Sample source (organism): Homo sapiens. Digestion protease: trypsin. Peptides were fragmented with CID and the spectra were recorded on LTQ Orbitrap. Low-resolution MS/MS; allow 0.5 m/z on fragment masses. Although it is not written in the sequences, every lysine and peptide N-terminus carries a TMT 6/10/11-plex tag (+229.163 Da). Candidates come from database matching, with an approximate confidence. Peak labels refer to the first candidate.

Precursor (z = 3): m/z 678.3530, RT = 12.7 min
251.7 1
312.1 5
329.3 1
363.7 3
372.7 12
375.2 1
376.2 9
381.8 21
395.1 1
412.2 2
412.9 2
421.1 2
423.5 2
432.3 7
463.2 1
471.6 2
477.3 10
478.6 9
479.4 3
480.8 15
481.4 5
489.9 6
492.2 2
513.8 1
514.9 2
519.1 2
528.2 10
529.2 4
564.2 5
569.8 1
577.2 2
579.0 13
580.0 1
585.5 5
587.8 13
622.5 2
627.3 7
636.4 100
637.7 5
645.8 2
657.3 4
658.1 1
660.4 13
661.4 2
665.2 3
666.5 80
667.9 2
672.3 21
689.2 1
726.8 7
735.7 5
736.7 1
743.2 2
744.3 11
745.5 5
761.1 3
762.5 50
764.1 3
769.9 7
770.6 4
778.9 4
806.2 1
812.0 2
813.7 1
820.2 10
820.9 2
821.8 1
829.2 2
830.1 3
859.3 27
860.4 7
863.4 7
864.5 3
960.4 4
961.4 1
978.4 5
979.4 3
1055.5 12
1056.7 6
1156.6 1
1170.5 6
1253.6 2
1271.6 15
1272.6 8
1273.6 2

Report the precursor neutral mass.
The m/z less the proton mass (1.00728), all multiplied by 3, is 2032.037 Da.

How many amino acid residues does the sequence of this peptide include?
The peptide is 15 residues long.

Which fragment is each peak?
y1	376.2
y2	477.3
y3	564.2
y5	762.5
y5++	381.8
y6	863.4
y7	978.4
y7++	489.9
y9++	587.8
b4	657.3
b5	744.3
b6	859.3
b7++	478.6
b8	1055.5
b8++	528.2
b9	1170.5
b10	1271.6
b10++	636.4
b13++	778.9
y7-H2O++	480.8
y9-H2O++	579.0
b10-H2O++	627.3
b13-H2O++	769.9
b14-H2O++	820.2
b5++ or y5-H2O++	372.7
p-H2O+++	672.3
b4 13C	658.1
b6 13C	860.4
y6 13C	864.5
y7 13C	979.4
b8 13C	1056.7
b10 13C	1272.6

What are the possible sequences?
DSPQSDPVDTPTSTK (confidence 99%)